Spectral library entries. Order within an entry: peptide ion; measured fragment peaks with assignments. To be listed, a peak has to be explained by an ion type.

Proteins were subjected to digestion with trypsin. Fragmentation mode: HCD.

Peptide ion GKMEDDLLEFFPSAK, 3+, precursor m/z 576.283
120.08 100 imm F
129.10 30 y1-H2O
130.09 7 y1-NH3
147.11 13 y1
167.08 4 int(PS-H2O)
185.09 5 int(PS)
186.12 6 b2
200.14 4 y2-H2O
201.12 8 y2-NH3
215.14 4 int(LE-CO)
218.15 9 y2
229.12 3 int(DL)
238.12 7 int(PSA-H2O)
243.13 5 int(LE)
249.13 4 int(EF-CO)
256.13 5 int(PSA)
277.12 4 int(EF)
305.19 8 y3
384.23 6 y4-H2O
402.24 60 y4
446.21 3 b4
531.30 4 y5-H2O
549.31 17 y5
561.23 5 b5
676.26 16 b6
696.38 19 y6
761.35 4 a7
771.34 5 b7-H2O
789.35 17 b7
807.41 7 y7-H2O
825.42 19 y7
902.43 5 b8
938.50 3 y8
Estimated probability: 0.99

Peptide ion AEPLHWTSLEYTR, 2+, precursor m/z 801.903
110.07 81 imm H
136.08 7 imm Y
173.09 13 a2
175.12 14 y1
183.15 18 int(PL-CO)
199.11 3 int(EP-CO)
201.09 14 b2
211.14 9 int(PL)
227.10 3 int(EP)
251.15 19 int(LH)
259.14 4 y2-NH3
276.17 4 y2
296.15 10 int(HW-CO)
298.14 17 b3
324.15 14 int(HW)
348.20 22 int(PLH)
411.23 4 b4
422.21 3 y3-NH3
439.23 10 y3
520.29 11 a5
534.29 5 int(PLHW)
548.29 12 b5
550.27 6 y4-H2O
568.28 4 y4
587.79 9 y9-H2O++
596.79 57 y9++
653.34 4 y10++
681.36 5 y5
701.86 38 y11++
706.37 5 a6
734.36 6 b6
757.38 4 y12-H2O++
768.39 21 y6
792.90 3 parent-H2O++
851.43 3 y7-H2O
869.44 68 y7
1037.51 5 y8-H2O
1055.52 100 y8
1192.58 42 y9
1305.66 9 y10
1306.68 9 y10 M+1
1402.71 11 y11
Estimated probability: 0.99

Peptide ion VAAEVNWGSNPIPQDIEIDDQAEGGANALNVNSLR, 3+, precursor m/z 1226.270
143.12 20 a2
159.09 35 imm W
171.11 25 b2
175.12 100 y1
183.15 53 int(PI-CO)
201.13 16 int(SL)
211.15 38 int(PI)
215.14 27 int(IE-CO)
225.12 17 int(IE-H2O)
226.12 35 int(PQ)
243.14 17 int(IE)
341.15 51 int(PQD)
375.24 22 y3
454.23 33 int(IPQD)
489.28 50 y4
583.27 50 int(PQDIE)
588.35 29 y5
696.36 28 int(PQDIEI)
702.39 57 y6
753.36 16 b7-NH3
770.38 25 b7
815.49 37 y7
886.52 26 y8
1000.55 46 y9
1010.48 17 b10-H2O
1011.46 21 b10-NH3
1028.49 23 b10
1125.52 27 b11
1128.62 36 y11
1185.63 84 y12
1211.58 18 y23-NH3++
1220.08 22 y23++
1220.60 39 parent-NH3+++
1238.61 29 b12
1314.67 56 y13
1385.71 34 y14
1743.82 21 y17
Estimated probability: 0.99